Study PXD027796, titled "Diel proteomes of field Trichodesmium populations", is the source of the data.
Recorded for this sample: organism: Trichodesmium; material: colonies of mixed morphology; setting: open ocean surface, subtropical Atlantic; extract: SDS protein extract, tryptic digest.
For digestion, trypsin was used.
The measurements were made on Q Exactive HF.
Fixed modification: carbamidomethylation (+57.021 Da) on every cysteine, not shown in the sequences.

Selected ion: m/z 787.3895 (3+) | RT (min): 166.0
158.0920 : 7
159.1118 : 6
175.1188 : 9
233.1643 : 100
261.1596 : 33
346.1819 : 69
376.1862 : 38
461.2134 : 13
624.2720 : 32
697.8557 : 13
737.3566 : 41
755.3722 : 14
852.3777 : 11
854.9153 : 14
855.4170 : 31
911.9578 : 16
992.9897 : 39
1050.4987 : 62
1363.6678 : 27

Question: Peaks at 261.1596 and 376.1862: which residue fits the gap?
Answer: The step is 115.0266; aspartate (D) has residue mass 115.0269 and matches it.

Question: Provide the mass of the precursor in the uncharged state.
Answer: The expression (m/z − 1.00728) × 3 evaluates to 2359.147 Da.

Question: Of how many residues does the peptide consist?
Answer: 20 residues in total.

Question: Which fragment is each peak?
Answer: 175.1188 y1, 346.1819 y3, 461.2134 y4, 624.2720 y5, 737.3566 y6, 852.3777 y7, 697.8557 y12^2, 755.3722 y13^2, 854.9153 y15^2, 992.9897 y17^2, 1050.4987 y18^2, 261.1596 b2, 376.1862 b3, 158.0920 y1-NH3, 233.1643 a2

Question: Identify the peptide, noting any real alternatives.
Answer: FLDYLQADRVTSVDLYDNGR
Probability: 0.99

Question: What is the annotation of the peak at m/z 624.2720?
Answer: Ion: y5. m/z: 624.2720. Corresponds to the last 5 residues (YDNGR), charge 1+.

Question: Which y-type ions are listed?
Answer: y1, y3, y4, y5, y6, y7, y12, y13, y15, y17 and y18.

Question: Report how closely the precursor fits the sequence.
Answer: From the calculated m/z, 787.3888, an error of +0.9 ppm follows.

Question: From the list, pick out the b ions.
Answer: b2 and b3.